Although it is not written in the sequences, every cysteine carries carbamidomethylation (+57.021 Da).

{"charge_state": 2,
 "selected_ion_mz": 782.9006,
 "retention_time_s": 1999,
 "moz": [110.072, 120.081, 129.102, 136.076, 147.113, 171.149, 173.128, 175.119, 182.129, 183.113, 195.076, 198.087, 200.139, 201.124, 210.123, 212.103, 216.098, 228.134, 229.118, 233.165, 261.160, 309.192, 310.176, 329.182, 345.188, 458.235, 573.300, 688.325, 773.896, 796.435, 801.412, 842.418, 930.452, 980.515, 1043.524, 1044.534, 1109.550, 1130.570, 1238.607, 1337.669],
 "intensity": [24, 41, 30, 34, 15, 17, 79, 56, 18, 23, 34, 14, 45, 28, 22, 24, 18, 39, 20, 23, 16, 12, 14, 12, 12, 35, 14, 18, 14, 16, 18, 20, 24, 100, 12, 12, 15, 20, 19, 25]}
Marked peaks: y1 +R at 175.119 | y4 +PAD at 458.235 | y7 +PQL at 796.435 | y9 +PS at 980.515 | y10 +E at 1109.550 | y11 +E at 1238.607 | y12 +V at 1337.669 | b2 +QV at 228.134 | b2-H2O at 210.123 | b3-H2O at 309.192 | b3-NH3 at 310.176 | a2 at 200.139 | p-H2O++ at 773.896
Rank 1: QVVEEPSPQLPADR, secure
Species: Homo sapiens; Residues whose order the peaks leave open: Q1-V2, P6-S7, P8-L10, P11-D13

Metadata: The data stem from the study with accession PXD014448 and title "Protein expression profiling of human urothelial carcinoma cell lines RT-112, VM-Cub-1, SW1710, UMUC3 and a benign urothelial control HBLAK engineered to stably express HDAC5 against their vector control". Derived from Homo sapiens. Experimental condition: strain: UM-UC-3; material: cultured cells; genotype: HDAC5 overexpression (lentiviral); health: urothelial carcinoma; medium: DMEM GlutaMAX with 10% fetal calf serum. enzyme=trypsin. Precursors were fragmented using HCD; instrument: Q Exactive.